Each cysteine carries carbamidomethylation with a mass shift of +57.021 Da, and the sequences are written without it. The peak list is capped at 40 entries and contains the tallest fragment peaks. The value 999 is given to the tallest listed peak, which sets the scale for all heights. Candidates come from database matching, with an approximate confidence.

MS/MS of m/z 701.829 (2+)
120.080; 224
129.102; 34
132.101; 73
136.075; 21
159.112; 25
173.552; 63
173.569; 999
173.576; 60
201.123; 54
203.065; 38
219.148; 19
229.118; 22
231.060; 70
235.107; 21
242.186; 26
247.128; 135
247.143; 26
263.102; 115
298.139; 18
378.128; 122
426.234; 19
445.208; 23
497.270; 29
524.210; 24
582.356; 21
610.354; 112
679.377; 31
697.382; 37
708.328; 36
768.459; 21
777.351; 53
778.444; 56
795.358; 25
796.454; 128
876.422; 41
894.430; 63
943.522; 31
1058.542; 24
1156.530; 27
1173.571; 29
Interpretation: KLS[Phospho]DALSVFDDL
Confidence: 0.99
Modifications: phosphorylation on S3 | Elemental formula: C59H96N13O24P | Backbone bonds with an ion: 7 of 11 | Stretches of unproven order: K1-L2, S3-D4, A5-L6, F9-D10
Labelled peaks:
120.080; 224 <immonium F>
129.102; 34 <n/a>
132.101; 73 <y1>
136.075; 21 <n/a>
159.112; 25 <n/a>
173.552; 63 <n/a>
173.569; 999 <n/a>
173.576; 60 <n/a>
201.123; 54 <n/a>
203.065; 38 <n/a>
219.148; 19 <n/a>
229.118; 22 <y2-H2O>
231.060; 70 <n/a>
235.107; 21 <n/a>
242.186; 26 <b2>
247.128; 135 <y2>
247.143; 26 <n/a>
263.102; 115 <n/a>
298.139; 18 <n/a>
378.128; 122 <internal FDD>
426.234; 19 <b4-H3PO4>
445.208; 23 <n/a>
497.270; 29 <b5-H3PO4>
524.210; 24 <b4>
582.356; 21 <n/a>
610.354; 112 <b6-H3PO4>
679.377; 31 <n/a>
697.382; 37 <b7-H3PO4>
708.328; 36 <b6>
768.459; 21 <n/a>
777.351; 53 <b7-H2O>
778.444; 56 <n/a>
795.358; 25 <b7>
796.454; 128 <b8-H3PO4>
876.422; 41 <b8-H2O>
894.430; 63 <b8>
943.522; 31 <b9-H3PO4>
1058.542; 24 <b10-H3PO4>
1156.530; 27 <b10>
1173.571; 29 <b11-H3PO4>

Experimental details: Species in the dataset: Escherichia coli and Homo sapiens. The sample: material: purified recombinant PKA catalytic subunit; genotype: PKAc W196G; method: nano-LC C18, Orbitrap Fusion, HCD DDA.